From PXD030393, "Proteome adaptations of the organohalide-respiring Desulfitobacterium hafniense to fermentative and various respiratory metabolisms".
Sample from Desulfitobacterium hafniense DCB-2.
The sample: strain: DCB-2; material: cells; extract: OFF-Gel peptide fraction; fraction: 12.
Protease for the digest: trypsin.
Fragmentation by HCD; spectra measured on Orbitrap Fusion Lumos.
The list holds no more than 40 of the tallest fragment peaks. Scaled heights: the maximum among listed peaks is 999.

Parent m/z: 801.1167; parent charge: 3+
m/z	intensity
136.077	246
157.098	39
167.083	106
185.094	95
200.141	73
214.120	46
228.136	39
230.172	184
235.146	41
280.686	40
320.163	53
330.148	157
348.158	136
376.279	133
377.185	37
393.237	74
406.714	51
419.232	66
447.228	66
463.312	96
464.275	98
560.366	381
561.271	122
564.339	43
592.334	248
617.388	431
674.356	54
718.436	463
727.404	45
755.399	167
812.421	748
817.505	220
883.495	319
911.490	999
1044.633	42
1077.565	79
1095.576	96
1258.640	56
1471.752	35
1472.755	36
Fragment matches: {"y1 +K(+229.16)": 376.279, "y2 +S": 463.312, "y3 +P": 560.366, "y3^2+": 280.686, "y4 +G": 617.388, "y5 +T": 718.436, "y6 +V": 817.505, "y8 +NI": 1044.633, "b1 +(+229.16)-Y": 393.237, "b2 +A": 464.275, "b3 +Q": 592.334, "b4 +Y": 755.399, "b5 +G": 812.421, "b6 +V": 911.490, "b8 +PS": 1095.576, "b9 +Y": 1258.640, "b11 +VN": 1471.752, "b8-H2O": 1077.565, "a3": 564.339, "a4": 727.404, "a6": 883.495, "int GV": 157.098, "int PS-H2O": 167.083, "int PS": 185.094, "int NI-CO": 200.141, "int VN": 214.120, "int NI": 228.136, "int YGV": 320.163, "int PSY-H2O": 330.148, "int PSY": 348.158, "int YVN": 377.185, "int VPSY": 447.228, "int PSYVN": 561.271, "int PSYVNI": 674.356, "Y immonium": 136.077, "whole tag": 230.172, "b11 isotope": 1472.755}
Candidate peptides:
1. (+229.16)-YAQYGVPSYVNIVTGPSK(+229.16): 0.99
PTMs: a TMT 6/10/11-plex tag on the N-terminus and a TMT 6/10/11-plex tag on K18; Molecular formula: C106[13C]8H175N23[15N]2O31; Error: +7.8 ppm; Explained intensity: 98%; Cleavages seen: 16 of 17; From protein: 4Fe-4S ferredoxin-type domain-containing protein (Dhaf_2910, B8FYL0); Species: Desulfitobacterium hafniense; Measured neutral mass: 2400.328 Da